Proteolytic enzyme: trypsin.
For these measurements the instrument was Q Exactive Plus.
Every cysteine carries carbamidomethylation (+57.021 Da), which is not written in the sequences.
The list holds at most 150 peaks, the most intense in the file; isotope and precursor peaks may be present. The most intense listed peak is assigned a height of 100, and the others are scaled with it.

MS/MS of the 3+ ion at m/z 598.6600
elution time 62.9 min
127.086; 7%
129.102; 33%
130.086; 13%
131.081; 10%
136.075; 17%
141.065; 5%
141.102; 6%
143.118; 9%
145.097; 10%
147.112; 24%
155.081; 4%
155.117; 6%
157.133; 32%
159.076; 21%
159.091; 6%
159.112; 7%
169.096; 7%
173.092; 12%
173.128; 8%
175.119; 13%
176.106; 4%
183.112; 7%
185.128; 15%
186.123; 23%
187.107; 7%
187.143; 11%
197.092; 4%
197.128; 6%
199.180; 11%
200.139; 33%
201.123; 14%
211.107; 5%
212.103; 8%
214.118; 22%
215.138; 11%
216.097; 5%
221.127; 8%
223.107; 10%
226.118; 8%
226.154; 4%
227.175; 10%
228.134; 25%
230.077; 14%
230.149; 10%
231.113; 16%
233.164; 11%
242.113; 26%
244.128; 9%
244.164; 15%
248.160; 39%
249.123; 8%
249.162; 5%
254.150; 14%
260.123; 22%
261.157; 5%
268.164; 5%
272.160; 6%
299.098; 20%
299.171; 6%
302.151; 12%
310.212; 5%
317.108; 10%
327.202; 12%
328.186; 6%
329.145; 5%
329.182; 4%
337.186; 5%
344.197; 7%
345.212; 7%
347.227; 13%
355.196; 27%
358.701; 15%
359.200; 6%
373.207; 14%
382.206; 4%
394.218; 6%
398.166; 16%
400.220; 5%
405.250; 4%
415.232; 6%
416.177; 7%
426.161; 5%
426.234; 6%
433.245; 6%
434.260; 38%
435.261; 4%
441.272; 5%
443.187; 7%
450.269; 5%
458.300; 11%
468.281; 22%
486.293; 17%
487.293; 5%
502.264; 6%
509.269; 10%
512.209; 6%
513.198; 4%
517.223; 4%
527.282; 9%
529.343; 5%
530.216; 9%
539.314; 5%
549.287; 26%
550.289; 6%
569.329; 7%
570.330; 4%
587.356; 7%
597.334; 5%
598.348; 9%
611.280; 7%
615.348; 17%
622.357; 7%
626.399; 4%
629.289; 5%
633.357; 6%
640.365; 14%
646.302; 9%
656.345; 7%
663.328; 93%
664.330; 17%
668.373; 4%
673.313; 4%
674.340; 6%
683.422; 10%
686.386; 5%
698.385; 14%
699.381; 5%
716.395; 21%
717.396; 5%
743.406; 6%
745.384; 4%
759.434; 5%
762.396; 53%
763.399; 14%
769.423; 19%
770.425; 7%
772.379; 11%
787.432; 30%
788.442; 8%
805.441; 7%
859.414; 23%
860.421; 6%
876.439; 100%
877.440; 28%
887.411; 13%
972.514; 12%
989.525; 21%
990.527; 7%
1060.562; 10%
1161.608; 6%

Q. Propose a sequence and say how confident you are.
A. TGTLLFTAINVNDSVTK (very strong, 99%)

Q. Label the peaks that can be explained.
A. y1-H2O = 129.102, y1-NH3 = 130.086, a2 = 131.081, b2-H2O = 141.065, internal TA-CO = 145.097, y1 = 147.112, internal TA-H2O = 155.081, internal AI-CO = 157.133, b2 = 159.076, internal SV-CO = 159.112, internal SV-H2O = 169.096, internal TA = 173.092, internal VT-CO = 173.128, internal VT-H2O = 183.112, internal AI = 185.128, internal NV-CO = 186.123, internal SV = 187.107, internal TL-CO = 187.143, internal TL-H2O = 197.128, internal LL-CO = 199.180, internal IN-CO = 200.139, internal VT = 201.123, internal NV = 214.118, internal TL = 215.138, internal FT-CO = 221.127, internal LL = 227.175, internal IN = 228.134, internal ND = 230.077, y2-H2O = 230.149, internal FT-H2O = 231.113, internal LF-CO = 233.164, b3-H2O = 242.113, y2 = 248.160, internal FT = 249.123, y2 iso1 = 249.162, internal GTL-H2O = 254.150, b3 = 260.123, internal LF = 261.157, internal GTL = 272.160, internal NDS-H2O = 299.098, internal AIN = 299.171, internal NDS = 317.108, internal INV = 327.202, internal VND = 329.145, a4 = 345.212, y3 = 347.227, b4-H2O = 355.196, b4 = 373.207, internal TAIN = 400.220, internal VNDS = 416.177, internal LFTA = 433.245, y4 = 434.260, y4 iso1 = 435.261, internal NVND = 443.187, b5-H2O = 468.281, b5 = 486.293, b5 iso1 = 487.293, y5 = 549.287, y5 iso1 = 550.289, b6-H2O = 615.348, b6 = 633.357, y6-NH3 = 646.302, y6 = 663.328, y6 iso1 = 664.330, b7-H2O = 716.395, b7-H2O iso1 = 717.396, y7 = 762.396, y7 iso1 = 763.399, b8-H2O = 787.432, b8-H2O iso1 = 788.442, b8 = 805.441, y8-NH3 = 859.414, y8-NH3 iso1 = 860.421, y8 = 876.439, y8 iso1 = 877.440, y9 = 989.525, y9 iso1 = 990.527, y10 = 1060.562, y11 = 1161.608

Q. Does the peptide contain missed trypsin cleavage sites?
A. No missed cleavages.

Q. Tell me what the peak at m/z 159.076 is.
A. It is b2 at m/z 159.076: the first 2 residues (TG), charge 1+.